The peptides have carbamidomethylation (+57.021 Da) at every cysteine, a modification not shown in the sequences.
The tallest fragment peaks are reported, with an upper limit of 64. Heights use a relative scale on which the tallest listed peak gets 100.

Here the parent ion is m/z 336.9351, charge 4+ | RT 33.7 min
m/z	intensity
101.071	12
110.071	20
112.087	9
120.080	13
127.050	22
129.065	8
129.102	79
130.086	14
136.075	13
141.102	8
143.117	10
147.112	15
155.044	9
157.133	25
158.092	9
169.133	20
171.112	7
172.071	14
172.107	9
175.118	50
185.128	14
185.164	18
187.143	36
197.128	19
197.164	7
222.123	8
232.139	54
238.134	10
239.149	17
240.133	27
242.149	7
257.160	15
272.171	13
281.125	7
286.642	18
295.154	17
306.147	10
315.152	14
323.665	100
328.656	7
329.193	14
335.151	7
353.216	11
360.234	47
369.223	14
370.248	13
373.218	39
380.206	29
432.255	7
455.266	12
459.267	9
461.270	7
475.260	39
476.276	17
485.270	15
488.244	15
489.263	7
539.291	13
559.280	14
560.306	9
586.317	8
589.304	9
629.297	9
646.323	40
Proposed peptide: KQLDTLGNDKGR - 0.99
Modified residues: none
Formula: C55H97N19O20
Mass error: -3.3 ppm
Share of listed intensity explained: 53%
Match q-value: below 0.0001
Source protein: Keratin, type II cytoskeletal 4 (KRT4, P19013)
Species: Homo sapiens
Precursor neutral mass: 1343.711 Da
Order not fixed by the main ion series: K1-Q2
Peak assignments: 101.071 = imm(Q), 112.087 = imm(R-NH3), 120.080 = b2-H2O^2+, 143.117 = int LG-CO, 158.092 = y1-NH3, 171.112 = int LG, 172.071 = int GN, 172.107 = y3-NH3^2+, 175.118 = y1, 232.139 = y2, 238.134 = y4^2+, 239.149 = b2-H2O, 240.133 = b2-NH3, 242.149 = int QL, 257.160 = b2, 286.642 = y5-NH3^2+, 295.154 = y5^2+, 315.152 = y6-NH3^2+, 323.665 = y6^2+, 353.216 = b3-NH3, 360.234 = y3, 380.206 = y7^2+, 475.260 = y4, 485.270 = b4, 488.244 = y9^2+, 586.317 = b5, 589.304 = y5, 629.297 = y6-NH3, 646.323 = y6

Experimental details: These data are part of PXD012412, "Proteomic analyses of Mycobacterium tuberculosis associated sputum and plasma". The study covers Mycobacterium tuberculosis and Homo sapiens. Sample conditions: extract: FASP tryptic digest. Protein cleavage by trypsin. The peptide ions were fragmented by HCD; the mass spectrometer was Q Exactive.